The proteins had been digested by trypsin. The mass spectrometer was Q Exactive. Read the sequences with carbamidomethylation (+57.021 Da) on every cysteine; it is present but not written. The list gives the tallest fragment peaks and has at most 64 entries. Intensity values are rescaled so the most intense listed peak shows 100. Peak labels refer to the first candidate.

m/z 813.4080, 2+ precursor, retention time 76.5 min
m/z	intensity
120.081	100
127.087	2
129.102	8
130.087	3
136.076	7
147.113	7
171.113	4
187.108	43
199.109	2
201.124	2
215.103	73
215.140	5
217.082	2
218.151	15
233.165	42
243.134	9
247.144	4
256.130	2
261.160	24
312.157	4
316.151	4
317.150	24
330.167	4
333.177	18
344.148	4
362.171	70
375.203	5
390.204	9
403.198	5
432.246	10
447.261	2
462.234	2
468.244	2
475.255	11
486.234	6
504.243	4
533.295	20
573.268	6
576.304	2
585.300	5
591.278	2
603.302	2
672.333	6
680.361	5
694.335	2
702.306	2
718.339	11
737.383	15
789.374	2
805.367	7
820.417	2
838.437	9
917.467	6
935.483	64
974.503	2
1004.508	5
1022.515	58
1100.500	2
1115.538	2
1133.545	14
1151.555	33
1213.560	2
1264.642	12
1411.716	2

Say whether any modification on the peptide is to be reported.
No, there is none to report.

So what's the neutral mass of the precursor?
By the relation M = (m/z − 1.00728) × 2, M is 1624.801 Da.

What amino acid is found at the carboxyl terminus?
Lysine [K].

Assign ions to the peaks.
120.081  imm(F)
129.102  y1-H2O
130.087  y1-NH3
147.113  y1
171.113  int. PT-CO
187.108  a2
199.109  int. PT
201.124  y2-NH3
215.103  b2
215.140  int. LE-CO
217.082  int. ES
218.151  y2
233.165  int. FL-CO
243.134  int. LE
247.144  int. VF
256.130  int. PTG
261.160  int. FL
312.157  int. LES-H2O
316.151  y3-NH3
330.167  int. LES
333.177  y3
362.171  b3
390.204  int. FLE
403.198  int. PTGF
432.246  y4
447.261  a4
468.244  y9++
475.255  b4
504.243  int. PTGFT
533.295  y5
680.361  y6
737.383  y7
820.417  y8-H2O
838.437  y8
917.467  y9-H2O
935.483  y9
1004.508  y10-H2O
1022.515  y10
1133.545  y11-H2O
1151.555  y11
1264.642  y12
1411.716  y13

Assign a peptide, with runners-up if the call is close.
1) DVFLESPTGFTVDAK - 99%

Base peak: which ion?
m/z 120.081 represents imm(F), namely the immonium ion of phenylalanine.

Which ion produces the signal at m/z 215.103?
The ion b2 accounts for m/z 215.103: the first 2 residues (DV), charge 1+.